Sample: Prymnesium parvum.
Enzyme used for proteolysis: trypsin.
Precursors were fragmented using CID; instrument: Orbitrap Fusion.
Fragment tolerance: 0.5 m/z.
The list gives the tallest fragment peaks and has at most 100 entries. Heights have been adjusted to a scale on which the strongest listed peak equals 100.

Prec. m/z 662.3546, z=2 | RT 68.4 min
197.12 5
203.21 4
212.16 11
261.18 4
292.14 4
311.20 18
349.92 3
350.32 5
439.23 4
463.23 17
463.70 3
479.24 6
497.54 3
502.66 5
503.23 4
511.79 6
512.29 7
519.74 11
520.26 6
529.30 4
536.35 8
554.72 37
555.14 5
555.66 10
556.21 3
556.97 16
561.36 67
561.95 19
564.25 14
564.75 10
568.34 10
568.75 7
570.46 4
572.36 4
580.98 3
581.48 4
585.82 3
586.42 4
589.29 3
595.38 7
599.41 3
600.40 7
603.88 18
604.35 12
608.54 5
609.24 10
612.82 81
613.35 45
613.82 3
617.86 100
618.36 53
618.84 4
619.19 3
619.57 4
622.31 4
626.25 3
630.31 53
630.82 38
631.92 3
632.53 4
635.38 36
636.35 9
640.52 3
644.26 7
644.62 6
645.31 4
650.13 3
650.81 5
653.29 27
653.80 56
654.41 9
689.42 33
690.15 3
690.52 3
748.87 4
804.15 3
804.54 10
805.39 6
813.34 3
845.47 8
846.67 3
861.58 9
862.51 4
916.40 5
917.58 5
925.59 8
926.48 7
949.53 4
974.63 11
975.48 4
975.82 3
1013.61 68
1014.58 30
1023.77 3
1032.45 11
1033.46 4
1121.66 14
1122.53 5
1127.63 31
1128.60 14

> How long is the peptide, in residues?
It has 12 residues.

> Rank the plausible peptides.
VPNPARPELM(ox)IA [0.99]

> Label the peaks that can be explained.
y(2)	203.21
y(3)	350.32
y(4)	463.23
y(6)	689.42
y(7)	845.47
y(9)	1013.61
y(10)	1127.63
y(10)(2+)	564.25
y(11)(2+)	612.82
b(2)	197.12
b(3)	311.20
b(5)	479.24
b(6)	635.38
b(8)	861.58
b(9)	974.63
b(10)	1121.66
b(10)(2+)	561.36
b(11)(2+)	617.86
y(11)-18(2+)	603.88
precursor-18(2+)	653.80
b(6) M+1	636.35
b(8) M+1	862.51
b(9) M+1	975.48
y(9) M+1	1014.58
b(10) M+1	1122.53
y(10) M+1	1128.60